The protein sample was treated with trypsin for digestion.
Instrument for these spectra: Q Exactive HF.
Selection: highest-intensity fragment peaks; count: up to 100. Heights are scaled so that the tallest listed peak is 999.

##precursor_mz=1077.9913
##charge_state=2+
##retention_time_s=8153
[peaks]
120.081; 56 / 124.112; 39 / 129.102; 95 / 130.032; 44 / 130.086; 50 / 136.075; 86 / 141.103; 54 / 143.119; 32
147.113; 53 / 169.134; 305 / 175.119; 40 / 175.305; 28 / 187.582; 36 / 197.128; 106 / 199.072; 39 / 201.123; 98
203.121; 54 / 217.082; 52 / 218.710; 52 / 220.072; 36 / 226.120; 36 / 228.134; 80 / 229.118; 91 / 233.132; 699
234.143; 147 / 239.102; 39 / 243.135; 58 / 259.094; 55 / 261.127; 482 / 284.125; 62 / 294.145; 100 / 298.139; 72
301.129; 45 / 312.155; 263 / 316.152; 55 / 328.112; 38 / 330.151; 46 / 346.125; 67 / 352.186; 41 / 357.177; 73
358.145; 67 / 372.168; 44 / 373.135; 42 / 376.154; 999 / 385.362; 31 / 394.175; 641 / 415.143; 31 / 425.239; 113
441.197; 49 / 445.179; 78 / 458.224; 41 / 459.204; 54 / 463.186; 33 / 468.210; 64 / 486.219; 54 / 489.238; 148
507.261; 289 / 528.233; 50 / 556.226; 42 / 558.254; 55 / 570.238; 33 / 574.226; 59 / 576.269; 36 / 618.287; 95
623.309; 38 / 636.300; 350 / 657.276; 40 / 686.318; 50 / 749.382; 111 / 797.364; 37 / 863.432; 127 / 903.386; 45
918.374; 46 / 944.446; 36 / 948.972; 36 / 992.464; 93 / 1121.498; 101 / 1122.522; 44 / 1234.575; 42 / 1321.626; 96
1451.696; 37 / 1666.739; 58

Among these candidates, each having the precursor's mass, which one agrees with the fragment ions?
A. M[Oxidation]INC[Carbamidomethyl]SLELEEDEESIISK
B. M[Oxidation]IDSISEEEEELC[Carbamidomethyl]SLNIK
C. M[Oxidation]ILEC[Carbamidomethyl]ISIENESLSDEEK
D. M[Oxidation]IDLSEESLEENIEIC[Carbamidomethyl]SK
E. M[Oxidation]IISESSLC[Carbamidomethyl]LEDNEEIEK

D, M[Oxidation]IDLSEESLEENIEIC[Carbamidomethyl]SK. b and y ion matches: 3 for A, 6 for B, 2 for C, 16 for D and 2 for E.

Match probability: 99%
Fragment matches: y1 = 147.113 | y2 = 234.143 | y3 = 394.175 | y4 = 507.261 | y5 = 636.300 | y6 = 749.382 | y7 = 863.432 | y8 = 992.464 | y9 = 1121.498 | y10 = 1234.575 | y11 = 1321.626 | y14 = 1666.739 | b2 = 261.127 | b3 = 376.154 | b4 = 489.238 | b5 = 576.269 | y1-18 = 129.102 | y1-17 = 130.086 | y5-18 = 618.287 | b2-64 = 197.128 | b3-64 = 312.155 | b3-18 = 358.145 | b4-64 = 425.239 | b5-18 = 558.254 | b8-18 = 903.386 | a2 = 233.132 | internal SE-18 = 199.072 | internal LS = 201.123 | internal SE = 217.082 | internal NI = 228.134 | internal ID = 229.118 | internal LE = 243.135 | internal EE = 259.094 | internal DLS-18 = 298.139 | internal DLS = 316.152 | internal SEE-18 = 328.112 | internal SEE = 346.125 | internal ENI = 357.177 | internal EEN = 373.135 | internal LSEE = 459.204 | internal LEEN = 486.219